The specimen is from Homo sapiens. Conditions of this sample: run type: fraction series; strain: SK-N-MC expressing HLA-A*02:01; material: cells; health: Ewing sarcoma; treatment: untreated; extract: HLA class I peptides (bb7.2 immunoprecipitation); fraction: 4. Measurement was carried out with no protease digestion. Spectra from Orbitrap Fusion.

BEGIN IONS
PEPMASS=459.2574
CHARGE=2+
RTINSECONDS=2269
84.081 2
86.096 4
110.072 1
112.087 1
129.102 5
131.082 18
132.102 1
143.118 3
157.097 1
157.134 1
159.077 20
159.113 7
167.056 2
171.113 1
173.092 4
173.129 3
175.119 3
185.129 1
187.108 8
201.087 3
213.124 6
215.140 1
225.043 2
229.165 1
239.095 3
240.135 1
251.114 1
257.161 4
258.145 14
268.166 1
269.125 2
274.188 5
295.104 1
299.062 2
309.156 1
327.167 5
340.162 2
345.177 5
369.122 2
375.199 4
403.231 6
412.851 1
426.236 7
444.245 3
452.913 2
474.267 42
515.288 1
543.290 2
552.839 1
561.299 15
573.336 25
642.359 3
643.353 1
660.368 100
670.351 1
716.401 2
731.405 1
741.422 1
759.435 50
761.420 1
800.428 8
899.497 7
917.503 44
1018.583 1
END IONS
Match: SAVSVAERV
Chance of being right: 0.99
Mods: none
Elemental formula: C38H68N12O14
Monoisotopic mass: 916.4978 Da
Intensity explained: 81%
Backbone bonds with an ion: 7 of 8
Order not shown by the fragments: S1-A2
Identified fragments:
- y2, 274.19
- y3, 403.23
- y4, 474.27
- y5, 573.34
- y6, 660.37
- y7, 759.44
- b2, 159.08
- b3, 258.15
- b4, 345.18
- b5, 444.25
- b6, 515.29
- b8, 800.43
- y2-NH3, 257.16
- y6-H2O, 642.36
- y7-H2O, 741.42
- b3-H2O, 240.14
- b4-H2O, 327.17
- b5-H2O, 426.24
- a2, 131.08
- prec, 917.50
- internal AV-CO, 143.12
- internal VS-CO, 159.11
- internal AV, 171.11
- internal AE-CO, 173.09
- internal VS, 187.11
- internal AE, 201.09
- Imm-R-NH3, 112.09